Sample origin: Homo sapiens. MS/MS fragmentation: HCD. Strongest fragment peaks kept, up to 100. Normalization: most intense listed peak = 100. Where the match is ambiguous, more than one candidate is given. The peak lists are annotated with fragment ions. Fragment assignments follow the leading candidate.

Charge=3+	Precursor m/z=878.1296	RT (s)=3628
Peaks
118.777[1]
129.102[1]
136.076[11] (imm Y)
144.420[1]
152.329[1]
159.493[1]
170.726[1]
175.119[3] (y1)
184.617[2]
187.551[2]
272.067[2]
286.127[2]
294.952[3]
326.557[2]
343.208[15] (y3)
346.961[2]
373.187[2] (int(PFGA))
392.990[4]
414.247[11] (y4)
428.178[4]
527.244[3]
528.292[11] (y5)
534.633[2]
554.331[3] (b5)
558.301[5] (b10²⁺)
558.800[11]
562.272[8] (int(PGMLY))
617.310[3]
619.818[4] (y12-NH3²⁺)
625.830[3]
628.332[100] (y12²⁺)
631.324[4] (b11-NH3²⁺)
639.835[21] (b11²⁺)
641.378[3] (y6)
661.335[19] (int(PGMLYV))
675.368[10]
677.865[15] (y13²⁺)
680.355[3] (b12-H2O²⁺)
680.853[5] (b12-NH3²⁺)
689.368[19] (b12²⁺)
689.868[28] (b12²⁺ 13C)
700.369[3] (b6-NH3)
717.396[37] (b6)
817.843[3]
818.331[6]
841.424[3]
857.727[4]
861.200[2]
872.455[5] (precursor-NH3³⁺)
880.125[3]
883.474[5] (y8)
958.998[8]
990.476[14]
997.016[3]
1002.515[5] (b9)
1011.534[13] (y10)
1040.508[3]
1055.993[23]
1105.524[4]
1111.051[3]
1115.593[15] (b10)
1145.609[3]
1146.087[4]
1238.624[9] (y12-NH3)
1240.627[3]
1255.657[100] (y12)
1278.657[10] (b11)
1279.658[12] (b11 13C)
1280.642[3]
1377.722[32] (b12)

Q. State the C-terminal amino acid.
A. The residue is arginine (R).

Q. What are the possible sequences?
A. KQSPLYPGMLYVPFGANQLNAPAR, 99%

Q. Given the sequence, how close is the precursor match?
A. Expected m/z 878.1283; deviation +1.4 ppm.

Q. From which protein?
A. Ameloblastin (AMBN, Q9NP70), residues 233 to 256.